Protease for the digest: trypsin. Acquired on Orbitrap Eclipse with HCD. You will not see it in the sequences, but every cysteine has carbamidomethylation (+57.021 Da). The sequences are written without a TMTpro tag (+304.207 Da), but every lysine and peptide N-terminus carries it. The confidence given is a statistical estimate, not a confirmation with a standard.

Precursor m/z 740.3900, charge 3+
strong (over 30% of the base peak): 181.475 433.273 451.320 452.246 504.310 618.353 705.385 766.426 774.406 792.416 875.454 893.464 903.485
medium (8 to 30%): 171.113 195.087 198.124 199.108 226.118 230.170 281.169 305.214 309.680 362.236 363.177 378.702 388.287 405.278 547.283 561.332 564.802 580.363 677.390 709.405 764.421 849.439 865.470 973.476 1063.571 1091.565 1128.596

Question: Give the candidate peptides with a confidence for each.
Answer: GAAGGSSTPTPQHGEEK [99%]

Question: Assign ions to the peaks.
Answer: 171.113 = int. TP-CO; 195.087 = int. HG; 198.124 = int. PQ-CO; 199.108 = int. TP; 226.118 = int. PQ; 305.214 = cleaved tag; 362.236 = b1; 363.177 = int. PQH; 405.278 = a2; 433.273 = b2; 451.320 = y1; 452.246 = y5^2; 504.310 = b3; 561.332 = b4; 564.802 = y7^2; 580.363 = y2; 618.353 = b5; 677.390 = a6; 705.385 = b6; 709.405 = y3; 764.421 = a7; 766.426 = y4; 774.406 = b7-H2O; 792.416 = b7; 865.470 = a8; 875.454 = b8-H2O; 893.464 = b8; 903.485 = y5; 1063.571 = a10; 1091.565 = b10; 1128.596 = y7

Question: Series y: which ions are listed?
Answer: y1, y2, y3, y4, y5 and y7.

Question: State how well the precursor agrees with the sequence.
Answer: The deviation from the calculated m/z of 740.3898 is +0.3 ppm.